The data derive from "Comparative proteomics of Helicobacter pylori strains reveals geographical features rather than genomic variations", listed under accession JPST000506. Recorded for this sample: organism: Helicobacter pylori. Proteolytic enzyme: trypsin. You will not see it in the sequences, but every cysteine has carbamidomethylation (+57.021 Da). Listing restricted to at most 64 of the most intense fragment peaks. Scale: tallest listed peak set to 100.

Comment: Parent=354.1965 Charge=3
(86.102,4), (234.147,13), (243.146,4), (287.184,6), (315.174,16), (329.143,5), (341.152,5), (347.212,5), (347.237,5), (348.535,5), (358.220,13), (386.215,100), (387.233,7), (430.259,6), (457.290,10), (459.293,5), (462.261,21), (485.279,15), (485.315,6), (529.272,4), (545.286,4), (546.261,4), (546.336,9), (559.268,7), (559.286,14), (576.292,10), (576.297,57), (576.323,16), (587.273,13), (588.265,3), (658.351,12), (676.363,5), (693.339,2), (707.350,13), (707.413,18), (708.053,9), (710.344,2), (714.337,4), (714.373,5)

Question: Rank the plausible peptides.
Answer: RSAAVNDLSK (0.95)

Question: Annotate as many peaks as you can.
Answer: {"234.147": "y2", "243.146": "b5^2", "287.184": "a3", "315.174": "b3", "329.143": "int. VND", "358.220": "a4", "386.215": "b4", "457.290": "a5", "462.261": "y4", "485.279": "b5", "559.268": "y5-17", "576.297": "y5", "658.351": "y6-17"}

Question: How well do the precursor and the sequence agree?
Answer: Error +0.4 ppm vs. calculated m/z 354.1964.

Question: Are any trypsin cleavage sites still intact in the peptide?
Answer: Yes; the enzyme missed 1, after R1.

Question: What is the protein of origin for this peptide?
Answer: CagA (cagA, Q8KZH7, Helicobacter pylori), residues 1071 to 1080.